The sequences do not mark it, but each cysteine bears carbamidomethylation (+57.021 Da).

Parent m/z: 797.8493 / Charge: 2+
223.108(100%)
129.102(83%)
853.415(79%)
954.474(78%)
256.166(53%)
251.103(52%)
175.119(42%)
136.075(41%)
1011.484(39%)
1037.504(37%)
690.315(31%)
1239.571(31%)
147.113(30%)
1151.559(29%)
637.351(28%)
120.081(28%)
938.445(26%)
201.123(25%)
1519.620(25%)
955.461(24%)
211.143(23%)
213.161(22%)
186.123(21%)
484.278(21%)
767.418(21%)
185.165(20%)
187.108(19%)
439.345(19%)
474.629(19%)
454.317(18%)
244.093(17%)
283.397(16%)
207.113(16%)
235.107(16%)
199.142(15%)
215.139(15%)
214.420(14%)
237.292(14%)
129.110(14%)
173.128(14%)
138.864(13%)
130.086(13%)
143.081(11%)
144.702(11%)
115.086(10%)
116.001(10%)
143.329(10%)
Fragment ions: 120.08 -> imm F, 136.08 -> imm Y, 175.12 -> y1+, 223.11 -> a2+, 251.10 -> b2+, 637.35 -> y5+, 954.47 -> y8+, 1037.50 -> y9-CH4SO+, 1151.56 -> y10-CH4SO+
Interpretation: SYENM[Oxidation]TSEFMAIR
Chance of being right: 90%
Runners-up: none
Calculated monoisotopic mass: 1593.6803 Da; Share of listed intensity explained: 33%; Measured neutral mass: 1593.684 Da; Residues the ladder does not order: S1-Y2, E3-M5, T6-E8, F9-I12

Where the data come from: The study covers Anaerostipes caccae and Pseudoramibacter alactolyticus. Proteolytic enzyme: trypsin. Acquired on Q Exactive with HCD.